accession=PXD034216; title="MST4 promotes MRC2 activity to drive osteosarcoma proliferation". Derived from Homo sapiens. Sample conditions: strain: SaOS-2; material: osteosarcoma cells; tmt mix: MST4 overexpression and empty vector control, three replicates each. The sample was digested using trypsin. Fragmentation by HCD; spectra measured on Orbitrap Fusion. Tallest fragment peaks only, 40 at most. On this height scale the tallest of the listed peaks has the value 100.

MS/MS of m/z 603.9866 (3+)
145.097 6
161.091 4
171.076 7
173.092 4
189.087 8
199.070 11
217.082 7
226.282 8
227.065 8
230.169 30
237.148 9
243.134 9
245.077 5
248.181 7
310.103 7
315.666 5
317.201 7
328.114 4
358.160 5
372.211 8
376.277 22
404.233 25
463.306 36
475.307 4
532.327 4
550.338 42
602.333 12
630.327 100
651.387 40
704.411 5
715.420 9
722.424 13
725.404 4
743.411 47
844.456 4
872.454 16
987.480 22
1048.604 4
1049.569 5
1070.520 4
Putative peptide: [+229.1629]-SSPELEDTATSSK[+229.1629] (confidence 0.99)
Chemical formula: C70[13C]8H130N16[15N]2O30
Calculated mass: 1808.9409 Da
Intensity explained: 90%
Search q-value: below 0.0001
Protein: Proliferation marker protein Ki-67 (MKI67, P46013)
Residues: 2827-2839
Taxon: Homo sapiens
Neutral mass: 1808.938 Da
Ion assignments:
ion	m/z
y1	376.277
y2	463.306
y3	550.338
y4	651.387
y5	722.424
b1	317.201
b2	404.233
b4	630.327
b5	743.411
b6	872.454
b7	987.480
y3-H2O	532.327
y5-H2O	704.411
b5-H2O	725.404
b8-H2O	1070.520
a4	602.333
a5	715.420
a6	844.456
int(TA-CO)	145.097
int(TS-CO)	161.091
int(TS-H2O)	171.076
int(TA)	173.092
int(TS)	189.087
int(DT-H2O)	199.070
int(DT)	217.082
int(ED-H2O)	227.065
int(EL)	243.134
int(ED)	245.077
int(LED)	358.160
cleaved tag	230.169